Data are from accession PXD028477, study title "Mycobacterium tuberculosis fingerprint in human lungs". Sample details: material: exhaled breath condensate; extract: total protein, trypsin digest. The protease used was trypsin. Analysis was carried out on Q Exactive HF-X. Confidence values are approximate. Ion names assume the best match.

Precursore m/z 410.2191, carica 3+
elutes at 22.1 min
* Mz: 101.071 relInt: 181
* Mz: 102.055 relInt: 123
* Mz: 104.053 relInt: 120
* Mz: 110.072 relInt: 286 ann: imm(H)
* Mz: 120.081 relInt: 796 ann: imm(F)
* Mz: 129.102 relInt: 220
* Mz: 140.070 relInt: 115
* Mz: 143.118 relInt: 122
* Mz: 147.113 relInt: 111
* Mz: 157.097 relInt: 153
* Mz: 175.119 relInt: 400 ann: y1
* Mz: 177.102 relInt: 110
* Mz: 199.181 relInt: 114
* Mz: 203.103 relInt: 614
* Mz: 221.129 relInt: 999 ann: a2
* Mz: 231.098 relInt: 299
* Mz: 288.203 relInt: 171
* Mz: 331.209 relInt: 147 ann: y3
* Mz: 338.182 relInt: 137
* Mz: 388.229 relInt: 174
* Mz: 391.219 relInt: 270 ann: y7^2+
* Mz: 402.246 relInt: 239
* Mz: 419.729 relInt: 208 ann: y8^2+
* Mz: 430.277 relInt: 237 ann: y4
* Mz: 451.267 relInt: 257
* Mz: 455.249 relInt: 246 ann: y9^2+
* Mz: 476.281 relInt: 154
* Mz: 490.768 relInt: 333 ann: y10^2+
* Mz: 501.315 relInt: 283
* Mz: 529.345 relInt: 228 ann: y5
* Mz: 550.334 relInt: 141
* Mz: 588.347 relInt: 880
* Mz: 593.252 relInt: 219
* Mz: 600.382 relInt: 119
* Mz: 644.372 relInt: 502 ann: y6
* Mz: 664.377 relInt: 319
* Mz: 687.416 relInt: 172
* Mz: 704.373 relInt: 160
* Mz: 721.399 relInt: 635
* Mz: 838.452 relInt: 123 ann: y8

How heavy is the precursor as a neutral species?
Computed: 1227.635 Da. Method: (m/z − 1.00728) × 3.

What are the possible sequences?
TFAAGHDVVVGR (confidence 99%)
Likely interfering peptide: VGNVLYR, charge 2, m/z 410.74; its peaks: 157.097 (b2) | 338.182 (y2) | 451.267 (y3) | 550.334 (y4) | 664.377 (y5) | 721.399 (y6)